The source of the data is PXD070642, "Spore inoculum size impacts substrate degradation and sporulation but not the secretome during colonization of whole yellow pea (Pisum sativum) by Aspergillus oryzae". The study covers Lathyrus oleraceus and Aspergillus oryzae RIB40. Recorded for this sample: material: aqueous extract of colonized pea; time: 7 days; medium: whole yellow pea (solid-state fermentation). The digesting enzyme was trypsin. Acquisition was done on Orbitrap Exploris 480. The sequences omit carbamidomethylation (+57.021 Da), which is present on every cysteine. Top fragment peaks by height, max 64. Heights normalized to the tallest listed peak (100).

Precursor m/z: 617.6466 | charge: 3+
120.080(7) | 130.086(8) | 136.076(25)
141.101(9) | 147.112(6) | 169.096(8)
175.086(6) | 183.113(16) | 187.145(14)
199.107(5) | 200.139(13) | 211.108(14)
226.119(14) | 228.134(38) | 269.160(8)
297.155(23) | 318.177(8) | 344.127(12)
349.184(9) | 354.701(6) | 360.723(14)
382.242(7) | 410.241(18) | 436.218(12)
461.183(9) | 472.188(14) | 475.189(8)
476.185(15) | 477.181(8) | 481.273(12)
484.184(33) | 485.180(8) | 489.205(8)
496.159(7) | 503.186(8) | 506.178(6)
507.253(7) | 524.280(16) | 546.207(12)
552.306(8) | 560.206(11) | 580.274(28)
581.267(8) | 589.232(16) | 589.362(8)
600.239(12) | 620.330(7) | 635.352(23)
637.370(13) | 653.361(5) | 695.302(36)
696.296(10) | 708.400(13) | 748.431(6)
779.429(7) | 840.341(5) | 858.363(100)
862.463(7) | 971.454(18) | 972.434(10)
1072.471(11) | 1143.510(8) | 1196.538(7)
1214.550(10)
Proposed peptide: LNPAGAIAATIYDGSSW[Oxidation]K 90%
Chemical formula: C83H127N21O27; Theoretical neutral mass: 1849.9210 Da; Error: -1.7 ppm; Share of listed intensity explained: 57%; Bonds covered: 12 of 17; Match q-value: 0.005; Protein match: SspA (sspA, C5H8J4); Position in protein: 280-297; Organism: Aspergillus oryzae; Observed mass: 1849.918 Da; Order not fixed by the main ion series: L1-N2, P3-A6, G14-S15
Labelled peaks:
m/z 130.086: y1-NH3
m/z 136.076: imm Y
m/z 141.101: int(PA-CO)
m/z 147.112: y1
m/z 169.096: int(PA)
m/z 200.139: a2
m/z 211.108: b2-NH3
m/z 226.119: int(PAG)
m/z 228.134: b2
m/z 297.155: int(PAGA)
m/z 349.184: y2
m/z 410.241: int(PAGAI)
m/z 436.218: y3
m/z 481.273: int(PAGAIA)
m/z 507.253: b6-NH3
m/z 524.280: b6
m/z 580.274: y5
m/z 620.330: b7-NH3
m/z 637.370: b7
m/z 695.302: y6
m/z 708.400: b8
m/z 779.429: b9
m/z 840.341: y7-H2O
m/z 858.363: y7
m/z 862.463: b10-H2O
m/z 971.454: y8
m/z 1143.510: y10
m/z 1196.538: y11-H2O
m/z 1214.550: y11